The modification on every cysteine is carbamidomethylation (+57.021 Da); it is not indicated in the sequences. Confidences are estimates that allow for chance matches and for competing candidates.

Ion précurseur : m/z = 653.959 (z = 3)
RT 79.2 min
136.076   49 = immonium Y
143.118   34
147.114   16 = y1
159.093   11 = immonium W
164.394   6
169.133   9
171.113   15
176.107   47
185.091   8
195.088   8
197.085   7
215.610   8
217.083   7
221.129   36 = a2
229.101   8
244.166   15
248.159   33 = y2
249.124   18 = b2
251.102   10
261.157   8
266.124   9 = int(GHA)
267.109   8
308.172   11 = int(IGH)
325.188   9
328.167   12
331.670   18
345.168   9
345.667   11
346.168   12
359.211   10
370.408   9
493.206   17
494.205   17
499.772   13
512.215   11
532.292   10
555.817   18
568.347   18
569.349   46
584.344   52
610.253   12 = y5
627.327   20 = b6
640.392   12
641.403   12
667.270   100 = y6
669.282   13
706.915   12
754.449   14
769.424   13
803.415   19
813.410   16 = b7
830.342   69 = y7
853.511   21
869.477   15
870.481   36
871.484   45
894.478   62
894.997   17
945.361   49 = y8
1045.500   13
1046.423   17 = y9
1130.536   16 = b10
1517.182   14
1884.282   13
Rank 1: FTIGHAWTTDYGCSDTK
Conf.: confident, 99%
Modified residues: only the fixed ones
Molecular formula: C86H122N22O29S
Calculated monoisotopic mass: 1958.8469 Da
Backbone bonds with an ion: 10 of 16
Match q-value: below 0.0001
Neutral mass: 1958.855 Da

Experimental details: The sample derives from Mus musculus. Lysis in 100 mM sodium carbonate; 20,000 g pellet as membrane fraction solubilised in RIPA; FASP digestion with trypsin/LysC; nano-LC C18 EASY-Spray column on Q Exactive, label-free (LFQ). Recorded for this sample: strain: F9; tumor type: teratocarcinoma; extract: membrane-enriched fraction. Digestion was done with trypsin. Measured on Q Exactive (HCD).